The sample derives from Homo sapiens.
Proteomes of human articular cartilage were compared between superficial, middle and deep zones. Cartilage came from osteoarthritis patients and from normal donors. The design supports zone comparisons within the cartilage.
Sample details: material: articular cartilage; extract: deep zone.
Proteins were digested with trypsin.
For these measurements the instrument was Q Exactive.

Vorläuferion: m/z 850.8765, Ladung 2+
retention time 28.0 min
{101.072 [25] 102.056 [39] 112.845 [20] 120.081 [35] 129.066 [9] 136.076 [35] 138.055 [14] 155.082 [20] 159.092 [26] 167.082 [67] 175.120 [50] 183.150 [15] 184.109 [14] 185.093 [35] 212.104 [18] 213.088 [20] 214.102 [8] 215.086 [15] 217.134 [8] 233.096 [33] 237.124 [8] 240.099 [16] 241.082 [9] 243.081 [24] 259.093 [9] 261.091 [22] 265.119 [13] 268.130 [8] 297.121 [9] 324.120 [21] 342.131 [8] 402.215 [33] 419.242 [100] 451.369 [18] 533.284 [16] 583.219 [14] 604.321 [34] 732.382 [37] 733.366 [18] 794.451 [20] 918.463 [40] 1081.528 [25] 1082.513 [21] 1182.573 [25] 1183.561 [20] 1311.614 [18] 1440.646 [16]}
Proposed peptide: Q(deam)MEQ(deam)TYWQANPFR (prob. 0.95)
Modified residues: deamidation on Q1 and deamidation on Q4 | Monoisotopic mass: 1699.7301 Da | Intensity explained: 62% | Cleavages seen: 10 of 12 | Protein match: Cartilage oligomeric matrix protein (COMP, P49747) | Protein positions: 616-628 | Neutral mass: 1699.738 Da
Peak identities: 419.242 = y3 | 175.120 = y1 | 918.463 = y7 | 102.056 = a1 | 732.382 = y6 | 120.081 = immonium F | 136.076 = immonium Y | 604.321 = y5 | 402.215 = y3-NH3 | 233.096 = a2 | 159.092 = immonium W | 1182.573 = y9 | 101.072 = immonium Q | 1081.528 = y8 | 243.081 = b2-H2O | 261.091 = b2 | 1311.614 = y10 | 212.104 = internal NP | 533.284 = y4 | 184.109 = internal NP-CO | 265.119 = internal TY | 259.093 = internal EQ(deam) | 241.082 = internal EQ(deam)-H2O | 237.124 = internal TY-CO